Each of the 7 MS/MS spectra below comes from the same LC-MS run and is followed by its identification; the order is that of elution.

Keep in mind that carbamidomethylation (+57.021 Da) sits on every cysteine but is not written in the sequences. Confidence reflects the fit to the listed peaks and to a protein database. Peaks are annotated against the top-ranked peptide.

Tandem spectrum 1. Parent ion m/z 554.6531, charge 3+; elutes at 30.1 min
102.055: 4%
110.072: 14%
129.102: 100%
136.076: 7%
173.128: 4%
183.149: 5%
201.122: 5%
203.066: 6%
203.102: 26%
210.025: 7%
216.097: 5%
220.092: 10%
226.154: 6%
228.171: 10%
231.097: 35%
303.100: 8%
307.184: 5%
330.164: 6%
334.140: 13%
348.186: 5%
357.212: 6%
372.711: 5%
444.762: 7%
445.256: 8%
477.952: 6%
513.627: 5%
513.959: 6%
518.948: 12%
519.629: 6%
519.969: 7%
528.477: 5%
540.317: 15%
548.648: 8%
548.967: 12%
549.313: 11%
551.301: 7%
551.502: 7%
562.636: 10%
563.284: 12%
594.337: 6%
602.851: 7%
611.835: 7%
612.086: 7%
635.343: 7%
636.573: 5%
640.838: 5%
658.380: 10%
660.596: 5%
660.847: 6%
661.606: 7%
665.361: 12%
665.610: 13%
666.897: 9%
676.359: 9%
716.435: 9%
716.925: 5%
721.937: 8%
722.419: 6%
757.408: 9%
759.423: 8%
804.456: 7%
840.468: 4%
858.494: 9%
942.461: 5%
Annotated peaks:
immonium E: 102.055
y2-NH3: 203.066
a2: 203.102
y2: 220.092
b2: 231.097
b3: 330.164
y3: 348.186
int EVK: 357.212
precursor-H2O^3: 548.648
precursor-NH3^3: 548.967
y5: 563.284
y11-NH3^2: 594.337
y11^2: 602.851
b6: 658.380
y12^2: 666.897
y6: 676.359
y13^2: 716.435
b13^2: 721.937
b7: 759.423
y7: 804.456
b8-H2O: 840.468
b8: 858.494
Interpretation: TEVKTVTVKISQKNS
Confidence: 99%

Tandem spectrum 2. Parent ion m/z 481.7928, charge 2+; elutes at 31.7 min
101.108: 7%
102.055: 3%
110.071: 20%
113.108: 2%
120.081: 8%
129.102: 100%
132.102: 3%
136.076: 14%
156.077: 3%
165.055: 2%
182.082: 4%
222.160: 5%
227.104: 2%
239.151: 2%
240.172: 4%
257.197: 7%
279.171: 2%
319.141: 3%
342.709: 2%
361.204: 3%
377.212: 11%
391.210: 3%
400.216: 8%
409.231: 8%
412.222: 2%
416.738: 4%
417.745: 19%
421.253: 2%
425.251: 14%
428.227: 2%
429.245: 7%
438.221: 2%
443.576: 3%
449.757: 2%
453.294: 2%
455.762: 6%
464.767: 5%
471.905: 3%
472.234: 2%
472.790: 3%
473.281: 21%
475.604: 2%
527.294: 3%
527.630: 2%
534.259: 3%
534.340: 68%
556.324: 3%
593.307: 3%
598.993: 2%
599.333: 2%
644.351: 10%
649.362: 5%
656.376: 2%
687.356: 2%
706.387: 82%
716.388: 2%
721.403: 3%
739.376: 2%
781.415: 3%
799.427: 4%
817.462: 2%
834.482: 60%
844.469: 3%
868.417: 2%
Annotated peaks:
a1: 101.108
immonium F: 120.081
y1: 132.102
b2-NH3: 240.172
b2: 257.197
y2: 279.171
b6^2: 342.709
int KGDV: 400.216
y7-NH3^2: 409.231
b4-NH3: 412.222
y7^2: 417.745
int GDVR: 428.227
b4: 429.245
precursor-H2O^2: 472.790
precursor-NH3^2: 473.281
y4: 534.340
y5: 649.362
y6: 706.387
y7-NH3: 817.462
y7: 834.482
Interpretation: KKGDVRFL
Confidence: 99%

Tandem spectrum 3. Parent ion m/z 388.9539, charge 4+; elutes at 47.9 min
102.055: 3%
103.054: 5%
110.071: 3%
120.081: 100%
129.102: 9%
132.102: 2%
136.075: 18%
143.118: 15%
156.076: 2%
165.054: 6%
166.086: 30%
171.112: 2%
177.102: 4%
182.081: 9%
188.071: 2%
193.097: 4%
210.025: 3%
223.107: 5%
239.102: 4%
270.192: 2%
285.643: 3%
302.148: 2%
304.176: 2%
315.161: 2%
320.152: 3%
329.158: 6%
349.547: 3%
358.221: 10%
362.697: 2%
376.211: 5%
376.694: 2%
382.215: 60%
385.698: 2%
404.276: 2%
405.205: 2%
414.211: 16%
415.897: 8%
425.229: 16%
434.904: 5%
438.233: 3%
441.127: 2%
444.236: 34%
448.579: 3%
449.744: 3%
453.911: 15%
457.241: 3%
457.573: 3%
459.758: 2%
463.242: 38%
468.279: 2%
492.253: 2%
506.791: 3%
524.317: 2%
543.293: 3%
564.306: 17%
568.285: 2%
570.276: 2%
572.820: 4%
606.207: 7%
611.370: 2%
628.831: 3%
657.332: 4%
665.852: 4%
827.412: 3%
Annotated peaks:
immonium E: 102.055
immonium F: 120.081
y1: 166.086
y2: 223.107
b2: 270.192
int RF: 304.176
b9^3: 382.215
b10^3: 425.229
b11^3: 444.236
b12^3: 463.242
b8-NH3^2: 506.791
b9-NH3^2: 564.306
b9^2: 572.820
b10-NH3^2: 628.831
b11-NH3^2: 657.332
b11^2: 665.852
Interpretation: RIRNVRFSDEGGF
Confidence: 90%

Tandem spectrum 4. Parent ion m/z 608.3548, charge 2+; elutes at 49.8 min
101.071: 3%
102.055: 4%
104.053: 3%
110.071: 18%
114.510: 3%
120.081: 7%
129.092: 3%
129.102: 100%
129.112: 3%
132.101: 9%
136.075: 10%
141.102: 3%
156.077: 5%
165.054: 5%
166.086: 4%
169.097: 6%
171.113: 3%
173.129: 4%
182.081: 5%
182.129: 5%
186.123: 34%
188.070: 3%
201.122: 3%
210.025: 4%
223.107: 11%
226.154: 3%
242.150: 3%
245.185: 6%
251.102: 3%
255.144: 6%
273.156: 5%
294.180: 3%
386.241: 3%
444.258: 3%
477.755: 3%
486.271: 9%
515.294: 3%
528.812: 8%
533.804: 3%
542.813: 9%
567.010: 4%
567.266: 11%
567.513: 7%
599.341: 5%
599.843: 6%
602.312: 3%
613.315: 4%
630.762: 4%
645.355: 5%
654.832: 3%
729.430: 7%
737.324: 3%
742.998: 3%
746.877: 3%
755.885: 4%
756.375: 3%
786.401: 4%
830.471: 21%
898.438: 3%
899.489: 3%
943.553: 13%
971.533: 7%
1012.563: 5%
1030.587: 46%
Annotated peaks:
immonium Q: 101.071
immonium E: 102.055
immonium R: 129.112
y1: 132.101
b2-NH3: 169.097
int SL-CO: 173.129
b2: 186.123
int SL: 201.122
int QL: 242.150
y2: 245.185
b3-H2O: 255.144
b3: 273.156
b4: 386.241
b9-NH3^2: 477.755
b9^2: 486.271
b10-H2O^2: 533.804
b10^2: 542.813
precursor-H2O^2: 599.341
precursor-NH3^2: 599.843
y6: 729.430
y7: 830.471
y8: 943.553
b9: 971.533
y9-H2O: 1012.563
y9: 1030.587
Interpretation: GKSLTERAQLL
Confidence: 99%

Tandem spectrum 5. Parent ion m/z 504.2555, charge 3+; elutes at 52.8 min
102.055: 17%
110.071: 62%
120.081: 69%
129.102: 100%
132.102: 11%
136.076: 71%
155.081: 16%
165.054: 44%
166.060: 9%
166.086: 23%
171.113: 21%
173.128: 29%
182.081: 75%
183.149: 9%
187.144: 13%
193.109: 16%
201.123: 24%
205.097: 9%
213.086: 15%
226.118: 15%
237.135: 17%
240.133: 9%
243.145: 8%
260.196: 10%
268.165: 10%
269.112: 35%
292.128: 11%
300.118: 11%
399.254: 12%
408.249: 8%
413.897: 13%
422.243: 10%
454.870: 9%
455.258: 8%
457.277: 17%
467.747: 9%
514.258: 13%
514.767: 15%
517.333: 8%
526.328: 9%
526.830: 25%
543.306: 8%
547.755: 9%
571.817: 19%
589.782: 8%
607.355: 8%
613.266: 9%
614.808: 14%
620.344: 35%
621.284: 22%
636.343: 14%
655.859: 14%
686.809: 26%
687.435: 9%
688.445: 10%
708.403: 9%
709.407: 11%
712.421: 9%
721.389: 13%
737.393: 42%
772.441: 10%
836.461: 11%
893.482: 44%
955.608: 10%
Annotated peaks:
immonium E: 102.055
immonium F: 120.081
immonium Y: 136.076
y1: 182.081
b2-NH3: 226.118
b2: 243.145
int GPL: 268.165
y2: 269.112
b5: 514.258
y7: 721.389
Interpretation: KNPSSFEGKGPLSY
Confidence: 90%
Another precursor seems to contribute: KQSLPPGLAVKELK [z=3] - y2 260.196, b4 457.277, y4 517.333, y6 687.435, b7 708.403

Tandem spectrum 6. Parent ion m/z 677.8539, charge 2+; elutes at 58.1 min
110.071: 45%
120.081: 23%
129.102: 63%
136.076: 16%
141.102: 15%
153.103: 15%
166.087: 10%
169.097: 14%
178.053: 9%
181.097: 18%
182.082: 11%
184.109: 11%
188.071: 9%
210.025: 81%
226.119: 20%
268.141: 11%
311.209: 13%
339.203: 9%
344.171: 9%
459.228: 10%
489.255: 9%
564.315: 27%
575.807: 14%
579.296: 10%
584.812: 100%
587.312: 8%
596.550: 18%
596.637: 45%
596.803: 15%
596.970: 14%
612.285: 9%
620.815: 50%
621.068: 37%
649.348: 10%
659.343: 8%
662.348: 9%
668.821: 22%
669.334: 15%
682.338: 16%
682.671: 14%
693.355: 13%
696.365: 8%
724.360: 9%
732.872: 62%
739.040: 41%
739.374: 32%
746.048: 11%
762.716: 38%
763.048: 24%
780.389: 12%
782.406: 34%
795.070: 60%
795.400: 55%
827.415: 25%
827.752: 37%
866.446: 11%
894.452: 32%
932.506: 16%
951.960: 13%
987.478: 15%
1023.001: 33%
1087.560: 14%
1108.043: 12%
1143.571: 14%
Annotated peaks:
b2: 268.141
y2-NH3: 344.171
y3: 489.255
b10^2: 575.807
precursor-NH3^2: 669.334
b8: 866.446
y9: 1087.560
Interpretation: [Gln->pyro-Glu]-QRGSLNQVQRW
Confidence: 90%

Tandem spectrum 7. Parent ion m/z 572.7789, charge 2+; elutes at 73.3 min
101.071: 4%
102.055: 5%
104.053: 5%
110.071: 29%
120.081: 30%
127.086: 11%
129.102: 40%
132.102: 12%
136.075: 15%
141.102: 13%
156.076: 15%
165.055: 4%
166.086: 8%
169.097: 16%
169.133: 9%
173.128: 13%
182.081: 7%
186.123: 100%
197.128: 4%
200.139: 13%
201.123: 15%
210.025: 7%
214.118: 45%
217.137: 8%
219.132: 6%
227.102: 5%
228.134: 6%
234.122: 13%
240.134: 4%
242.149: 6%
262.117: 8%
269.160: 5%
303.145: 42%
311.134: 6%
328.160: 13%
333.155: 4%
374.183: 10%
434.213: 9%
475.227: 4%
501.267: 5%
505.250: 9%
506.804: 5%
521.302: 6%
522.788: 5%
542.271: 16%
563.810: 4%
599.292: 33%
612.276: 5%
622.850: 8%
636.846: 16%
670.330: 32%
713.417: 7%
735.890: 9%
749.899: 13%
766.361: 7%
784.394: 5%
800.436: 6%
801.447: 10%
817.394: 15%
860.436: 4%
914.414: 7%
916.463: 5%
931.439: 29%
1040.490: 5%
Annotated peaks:
immonium H: 110.071
immonium F: 120.081
int PA-CO: 141.102
y1: 166.086
int PA: 169.097
a2: 186.123
b2: 214.118
int NF-CO: 234.122
int PAA: 240.134
int NF: 262.117
y2: 303.145
b3-NH3: 311.134
b3: 328.160
int NFA: 333.155
y3: 374.183
b4: 475.227
y5: 542.271
y6: 599.292
y7: 670.330
y8: 817.394
y9-NH3: 914.414
y9: 931.439
Interpretation: NVNFAGPAAHF
Confidence: 99%

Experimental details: The sample was taken from Homo sapiens. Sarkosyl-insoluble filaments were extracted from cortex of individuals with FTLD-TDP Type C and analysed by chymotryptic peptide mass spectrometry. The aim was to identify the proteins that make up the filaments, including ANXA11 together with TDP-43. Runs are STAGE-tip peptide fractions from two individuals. Experimental condition: material: prefrontal cortex, sarkosyl-insoluble filament extract; clinical group: FTLD-TDP type C; extract: sarkosyl-insoluble, chymotrypsin digest; fraction: 4. The protease here was chymotrypsin. Spectra were acquired by HCD fragmentation; the instrument was Q Exactive Plus.